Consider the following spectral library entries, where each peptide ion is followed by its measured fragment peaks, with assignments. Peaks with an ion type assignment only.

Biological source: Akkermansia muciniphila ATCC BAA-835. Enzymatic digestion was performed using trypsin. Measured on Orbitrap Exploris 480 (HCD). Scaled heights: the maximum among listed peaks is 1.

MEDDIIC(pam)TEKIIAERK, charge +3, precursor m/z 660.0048
104.053 / 0.567 "immonium M"
129.102 / 0.259 "y(1)-H2O"
233.095 / 0.505 "a(2)"
261.090 / 0.312 "b(2)"
344.145 / 0.132 "int DDI"
376.116 / 0.073 "b(3)"
473.189 / 0.076 "int EDDI"
491.142 / 0.114 "b(4)"
503.295 / 0.149 "y(4)"
616.380 / 0.206 "y(5)"
631.351 / 0.383 "y(10)++"
687.892 / 0.422 "y(11)++"
729.462 / 0.173 "y(6)"
744.437 / 0.201 "y(12)++"
801.947 / 0.234 "y(13)++"
850.455 / 0.073 "y(14)-H2O++"
850.950 / 0.098 "y(14)-NH3++"
859.462 / 1.000 "y(14)++"
914.977 / 0.156 "y(15)-H2O++"
923.984 / 0.569 "y(15)++"
986.599 / 0.090 "y(8)"
1087.651 / 0.159 "y(9)"
1261.691 / 0.267 "y(10)"
1374.785 / 0.077 "y(11)"
Conf.: fairly confident, 90%